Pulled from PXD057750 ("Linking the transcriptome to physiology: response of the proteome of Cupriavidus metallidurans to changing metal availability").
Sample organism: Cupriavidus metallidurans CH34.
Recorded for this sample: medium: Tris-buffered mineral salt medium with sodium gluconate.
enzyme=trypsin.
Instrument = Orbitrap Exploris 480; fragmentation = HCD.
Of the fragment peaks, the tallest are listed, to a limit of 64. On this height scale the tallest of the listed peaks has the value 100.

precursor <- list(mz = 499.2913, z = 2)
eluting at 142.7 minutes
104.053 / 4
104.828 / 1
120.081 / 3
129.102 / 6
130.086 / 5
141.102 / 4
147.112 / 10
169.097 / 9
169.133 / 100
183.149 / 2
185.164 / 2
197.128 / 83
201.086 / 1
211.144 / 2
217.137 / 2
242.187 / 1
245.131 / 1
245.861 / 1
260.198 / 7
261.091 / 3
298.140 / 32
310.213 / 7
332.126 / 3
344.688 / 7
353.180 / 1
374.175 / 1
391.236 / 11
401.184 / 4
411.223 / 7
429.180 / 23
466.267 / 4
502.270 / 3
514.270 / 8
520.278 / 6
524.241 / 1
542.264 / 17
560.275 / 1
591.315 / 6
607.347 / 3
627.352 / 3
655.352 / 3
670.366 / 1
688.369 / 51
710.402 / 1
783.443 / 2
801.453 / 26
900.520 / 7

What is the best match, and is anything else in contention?
1. PVLPAEMLK - 99%

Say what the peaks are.
104.05 = imm. M, 129.10 = y1-H2O+, 130.09 = y1-NH3+, 141.10 = int PA-CO, 147.11 = y1+, 169.10 = int PA, 169.13 = a2+, 183.15 = int LP-CO, 197.13 = b2+, 201.09 = int AE, 211.14 = int LP, 217.14 = int ML-CO, 242.19 = y2-H2O+, 245.13 = int ML, 260.20 = y2+, 261.09 = int EM, 298.14 = int PAE, 310.21 = b3+, 332.13 = int AEM, 344.69 = y6++, 374.18 = int EML, 391.24 = y3+, 411.22 = int LPAE, 429.18 = int PAEM, 502.27 = y4-H2O+, 520.28 = y4+, 542.26 = int PAEML, 591.32 = y5+, 607.35 = b6+, 688.37 = y6+, 783.44 = y7-H2O+, 801.45 = y7+, 900.52 = y8+